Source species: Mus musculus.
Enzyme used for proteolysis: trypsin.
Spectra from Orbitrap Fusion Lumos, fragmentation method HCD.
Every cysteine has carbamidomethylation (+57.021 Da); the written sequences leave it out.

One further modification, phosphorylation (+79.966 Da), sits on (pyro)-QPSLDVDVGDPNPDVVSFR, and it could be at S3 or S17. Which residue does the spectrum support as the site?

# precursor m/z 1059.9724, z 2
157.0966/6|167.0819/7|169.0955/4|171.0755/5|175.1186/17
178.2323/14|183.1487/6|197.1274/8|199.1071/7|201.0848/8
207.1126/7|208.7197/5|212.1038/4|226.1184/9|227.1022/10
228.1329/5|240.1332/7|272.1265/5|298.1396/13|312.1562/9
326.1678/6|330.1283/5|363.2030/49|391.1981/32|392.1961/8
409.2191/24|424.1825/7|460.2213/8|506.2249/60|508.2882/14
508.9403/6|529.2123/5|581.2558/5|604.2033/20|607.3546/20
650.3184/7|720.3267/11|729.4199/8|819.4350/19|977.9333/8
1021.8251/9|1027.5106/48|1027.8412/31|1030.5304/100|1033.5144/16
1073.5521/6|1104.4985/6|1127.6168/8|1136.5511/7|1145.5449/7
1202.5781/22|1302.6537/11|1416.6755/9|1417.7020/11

The observation of y3 at 409.2191, y9 at 1030.5304 and y11 at 1202.5781 is consistent with S3 and inconsistent with S17. It is on S3, making the peptide (pyro)-QPS(ph)LDVDVGDPNPDVVSFR.

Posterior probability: 99%
Peak assignments: 175.12 = y1; 409.22 = y3; 508.29 = y4; 607.35 = y5; 819.44 = y7; 1030.53 = y9; 1202.58 = y11; 1416.68 = y13; 604.20 = b5; 392.20 = y3-NH3; 391.20 = b4-H3PO4; 506.22 = b5-H3PO4; 157.10 = int. VG; 212.10 = int. PN; 312.16 = int. PDV; 330.13 = int. DVD; 424.18 = int. DPNP